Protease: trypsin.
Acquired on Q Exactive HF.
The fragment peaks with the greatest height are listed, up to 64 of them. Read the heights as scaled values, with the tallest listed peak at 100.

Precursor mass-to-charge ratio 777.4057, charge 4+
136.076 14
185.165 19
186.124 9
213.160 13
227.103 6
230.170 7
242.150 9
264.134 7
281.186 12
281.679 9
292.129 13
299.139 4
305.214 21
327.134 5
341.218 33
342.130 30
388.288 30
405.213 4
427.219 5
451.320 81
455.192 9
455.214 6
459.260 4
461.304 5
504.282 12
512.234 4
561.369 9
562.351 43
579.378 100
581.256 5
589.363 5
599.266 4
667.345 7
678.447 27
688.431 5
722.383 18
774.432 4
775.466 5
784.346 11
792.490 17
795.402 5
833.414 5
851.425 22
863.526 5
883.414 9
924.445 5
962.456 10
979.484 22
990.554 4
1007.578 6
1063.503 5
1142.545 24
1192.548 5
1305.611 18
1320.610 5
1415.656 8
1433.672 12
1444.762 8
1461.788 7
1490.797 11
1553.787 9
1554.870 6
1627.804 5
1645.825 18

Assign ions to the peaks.
451.32 is y1 +K[TMTpro] | 579.38 is y2 +Q | 678.45 is y3 +V | 792.49 is y4 +N | 863.53 is y5 +A | 1007.58 is y7 +GS | 1461.79 is y11 | 213.16 is b2 +VL | 341.22 is b3 +Q | 504.28 is b4 +Y | 667.35 is b5 +Y | 795.40 is b6 +Q | 924.45 is b7 +E | 1645.83 is b10 +C[Carbamidomethyl]EK[TMTpro] | 561.37 is y2-H2O | 562.35 is y2-NH3 | 281.68 is y2-NH3(2+) | 775.47 is y4-NH3 | 990.55 is y7-NH3 | 1444.76 is y11-NH3 | 1627.80 is b10-H2O | 185.17 is a2 | 227.10 is internal PE | 242.15 is internal LQ | 264.13 is internal QY-CO | 292.13 is internal QY | 299.14 is internal YY-CO | 327.13 is internal YY | 342.13 is internal PED | 405.21 is internal LQY | 455.19 is internal QYY | 455.21 is internal PEDL | 512.23 is internal PEDLG | 599.27 is internal PEDLGS | 722.38 is internal C[Carbamidomethyl]EK[TMTpro] | 774.43 is internal K[TMTpro]PED | 851.43 is internal EC[Carbamidomethyl]EK[TMTpro] | 136.08 is immonium Y | 305.21 is whole tag

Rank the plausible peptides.
VLQYYQEC[Carbamidomethyl]EK[TMTpro]PEDLGSANVQK[TMTpro] (99%)

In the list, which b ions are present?
b2, b3, b4, b5, b6, b7 and b10.

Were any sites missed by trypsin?
Count: 0.